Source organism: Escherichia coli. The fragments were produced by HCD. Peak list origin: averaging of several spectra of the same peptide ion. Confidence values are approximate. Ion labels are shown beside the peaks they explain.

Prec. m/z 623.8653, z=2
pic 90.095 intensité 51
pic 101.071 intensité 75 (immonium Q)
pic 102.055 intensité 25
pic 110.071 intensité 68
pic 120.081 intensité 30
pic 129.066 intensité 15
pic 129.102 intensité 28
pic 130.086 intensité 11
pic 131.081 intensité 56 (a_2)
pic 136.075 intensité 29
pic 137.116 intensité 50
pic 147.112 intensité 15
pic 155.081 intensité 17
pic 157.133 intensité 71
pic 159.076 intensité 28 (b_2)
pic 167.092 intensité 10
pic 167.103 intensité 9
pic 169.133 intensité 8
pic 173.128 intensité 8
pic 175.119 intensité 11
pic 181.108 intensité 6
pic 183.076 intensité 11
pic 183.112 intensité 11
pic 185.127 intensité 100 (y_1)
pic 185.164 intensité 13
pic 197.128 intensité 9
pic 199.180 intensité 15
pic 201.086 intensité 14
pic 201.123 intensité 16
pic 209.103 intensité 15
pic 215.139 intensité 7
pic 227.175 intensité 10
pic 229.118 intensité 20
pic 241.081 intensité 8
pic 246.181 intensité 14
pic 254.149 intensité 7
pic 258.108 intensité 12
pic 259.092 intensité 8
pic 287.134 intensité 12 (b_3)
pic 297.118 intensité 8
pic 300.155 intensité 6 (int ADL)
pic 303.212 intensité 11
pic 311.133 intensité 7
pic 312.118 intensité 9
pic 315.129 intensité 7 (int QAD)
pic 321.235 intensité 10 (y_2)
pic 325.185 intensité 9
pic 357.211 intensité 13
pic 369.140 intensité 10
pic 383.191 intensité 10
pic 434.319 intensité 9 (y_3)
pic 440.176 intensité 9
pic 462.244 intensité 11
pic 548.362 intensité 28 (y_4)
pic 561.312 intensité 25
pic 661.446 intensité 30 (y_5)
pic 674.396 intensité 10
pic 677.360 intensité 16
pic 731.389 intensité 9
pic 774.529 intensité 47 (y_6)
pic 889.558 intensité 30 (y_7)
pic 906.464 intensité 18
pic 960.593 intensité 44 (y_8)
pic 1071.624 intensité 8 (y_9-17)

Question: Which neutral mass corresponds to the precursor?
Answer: M = (m/z − 1.00728) × 2 = 1245.716 Da.

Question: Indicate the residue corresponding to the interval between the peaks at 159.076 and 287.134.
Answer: The interval measures 128.058 and matches glutamine (Q), residue mass 128.059.

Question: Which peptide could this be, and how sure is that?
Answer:
1. SAQADLLNLK(+8.01)R(+10.01) [0.99]

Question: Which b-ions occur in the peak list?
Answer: b2 and b3.